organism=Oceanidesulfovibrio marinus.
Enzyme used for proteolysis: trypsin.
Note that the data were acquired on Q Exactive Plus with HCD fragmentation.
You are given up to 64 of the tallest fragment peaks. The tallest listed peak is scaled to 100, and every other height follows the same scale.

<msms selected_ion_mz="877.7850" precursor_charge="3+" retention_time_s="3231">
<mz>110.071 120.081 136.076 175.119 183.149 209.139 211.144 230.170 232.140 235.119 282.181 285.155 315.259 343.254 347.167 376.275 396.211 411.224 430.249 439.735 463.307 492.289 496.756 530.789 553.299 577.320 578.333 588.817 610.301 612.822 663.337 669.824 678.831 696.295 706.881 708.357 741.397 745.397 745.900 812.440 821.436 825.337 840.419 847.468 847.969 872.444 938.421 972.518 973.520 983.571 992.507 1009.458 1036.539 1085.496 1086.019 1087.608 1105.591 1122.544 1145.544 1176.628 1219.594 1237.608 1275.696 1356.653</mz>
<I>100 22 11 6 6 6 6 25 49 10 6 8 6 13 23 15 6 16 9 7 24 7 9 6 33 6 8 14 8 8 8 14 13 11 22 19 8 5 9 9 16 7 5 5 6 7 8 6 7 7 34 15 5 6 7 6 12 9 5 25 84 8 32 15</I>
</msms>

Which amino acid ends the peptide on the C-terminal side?
R, arginine.

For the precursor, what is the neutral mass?
2630.333 Da, found by subtracting 1.00728 from the m/z and multiplying the difference by 3.

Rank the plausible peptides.
[TMT6plex]-AEFMLGNIAVHPLALEAYDN[Deamidated]GR
How sure: very strong, 99%
Also possible: nothing close

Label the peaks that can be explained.
175.119: y1, 232.140: y2, 347.167: y3, 696.295: y6, 825.337: y7, 938.421: y8, 1009.458: y9, 1122.544: y10, 1219.594: y11, 610.301: y11(2+), 1356.653: y12, 678.831: y12(2+), 430.249: b2, 577.320: b3, 708.357: b4, 821.436: b5, 992.507: b7, 1105.591: b8, 1176.628: b9, 1275.696: b10, 706.881: b11(2+), 847.468: b14(2+), 669.824: y12-H2O(2+), 183.149: internal PL-CO, 211.144: internal PL, 235.119: internal HP, 282.181: internal PLA, 285.155: internal LGN, 110.071: imm(H), 120.081: imm(F), 136.076: imm(Y), 230.170: cleaved tag, 847.969: b14(2+) 13C

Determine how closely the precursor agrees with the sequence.
The calculated m/z comes out at 877.7861, for an error of -1.3 ppm.

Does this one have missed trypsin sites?
No missed cleavages.

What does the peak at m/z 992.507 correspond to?
You are looking at b7 at m/z 992.507, which corresponds to the first 7 residues (AEFMLGN), charge 1+.